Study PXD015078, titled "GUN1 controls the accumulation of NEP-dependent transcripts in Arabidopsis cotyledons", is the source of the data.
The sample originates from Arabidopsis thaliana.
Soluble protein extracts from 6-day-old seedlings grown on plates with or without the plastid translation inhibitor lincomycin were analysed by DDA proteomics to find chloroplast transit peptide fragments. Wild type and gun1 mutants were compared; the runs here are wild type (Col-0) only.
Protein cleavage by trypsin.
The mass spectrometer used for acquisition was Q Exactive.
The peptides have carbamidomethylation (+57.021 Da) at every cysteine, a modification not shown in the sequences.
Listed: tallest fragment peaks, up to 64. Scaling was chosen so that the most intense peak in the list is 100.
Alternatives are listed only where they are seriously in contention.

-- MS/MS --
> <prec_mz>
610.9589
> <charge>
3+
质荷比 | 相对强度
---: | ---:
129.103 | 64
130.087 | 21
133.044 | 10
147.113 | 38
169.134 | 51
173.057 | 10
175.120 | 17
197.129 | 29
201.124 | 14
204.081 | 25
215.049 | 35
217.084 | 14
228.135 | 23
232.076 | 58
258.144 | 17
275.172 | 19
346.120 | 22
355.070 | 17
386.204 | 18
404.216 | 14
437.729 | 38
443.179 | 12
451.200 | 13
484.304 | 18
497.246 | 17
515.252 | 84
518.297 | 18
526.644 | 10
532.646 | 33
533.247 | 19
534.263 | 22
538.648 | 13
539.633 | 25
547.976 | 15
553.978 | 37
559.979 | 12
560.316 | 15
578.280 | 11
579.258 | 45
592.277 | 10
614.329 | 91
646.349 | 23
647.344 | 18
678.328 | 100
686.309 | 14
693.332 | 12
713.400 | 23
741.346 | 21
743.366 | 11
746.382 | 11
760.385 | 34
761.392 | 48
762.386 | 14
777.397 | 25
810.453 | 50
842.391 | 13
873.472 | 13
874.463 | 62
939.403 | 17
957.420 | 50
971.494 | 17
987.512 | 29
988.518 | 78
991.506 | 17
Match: GDVKDPETDPVVQM[Oxidation]ER
Est. probability: 0.99
PTMs: oxidation on M14
Chemical formula: C75H123N21O30S
Calculated monoisotopic mass: 1829.8465 Da
Precursor error: +4.5 ppm
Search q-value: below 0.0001
Measured neutral mass: 1829.855 Da
Peak identities:
678.33 → y5
614.33 → y5-CH4SO
515.25 → b5
957.42 → b9
810.45 → y7-CH4SO
579.26 → y4
437.73 → y7++
777.40 → y6
713.40 → y6-CH4SO
741.35 → b7
175.12 → y1
939.40 → b9-H2O
842.39 → b8
451.20 → y3
443.18 → internal-DPET
173.06 → b2